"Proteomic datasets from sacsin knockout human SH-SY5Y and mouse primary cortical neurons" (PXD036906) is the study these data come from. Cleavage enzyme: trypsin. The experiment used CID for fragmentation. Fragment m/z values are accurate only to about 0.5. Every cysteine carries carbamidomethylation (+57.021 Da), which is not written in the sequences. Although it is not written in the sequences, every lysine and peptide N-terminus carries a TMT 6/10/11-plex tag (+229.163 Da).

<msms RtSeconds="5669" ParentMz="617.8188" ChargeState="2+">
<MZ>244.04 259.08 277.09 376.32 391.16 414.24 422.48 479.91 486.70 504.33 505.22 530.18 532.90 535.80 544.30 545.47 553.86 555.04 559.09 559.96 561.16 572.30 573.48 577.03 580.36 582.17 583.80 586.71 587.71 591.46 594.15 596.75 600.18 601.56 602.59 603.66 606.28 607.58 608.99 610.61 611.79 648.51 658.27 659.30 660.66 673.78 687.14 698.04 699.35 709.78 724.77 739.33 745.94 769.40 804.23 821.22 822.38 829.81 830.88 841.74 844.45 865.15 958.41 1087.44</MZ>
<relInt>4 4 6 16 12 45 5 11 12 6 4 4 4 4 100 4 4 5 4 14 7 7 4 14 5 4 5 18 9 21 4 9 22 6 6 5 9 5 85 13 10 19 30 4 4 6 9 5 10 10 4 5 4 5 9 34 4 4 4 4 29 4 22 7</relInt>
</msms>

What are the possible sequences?
ALPFWNEE [secure]

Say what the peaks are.
259.08 is y2-H2O, 277.09 is y2, 391.16 is y3, 414.24 is b2, 559.09 is y4-H2O, 577.03 is y4, 608.99 is precursor-H2O++, 658.27 is b4, 659.30 is b4 M+1, 804.23 is y6-NH3, 821.22 is y6, 822.38 is y6 M+1, 844.45 is b5, 958.41 is b6, 1087.44 is b7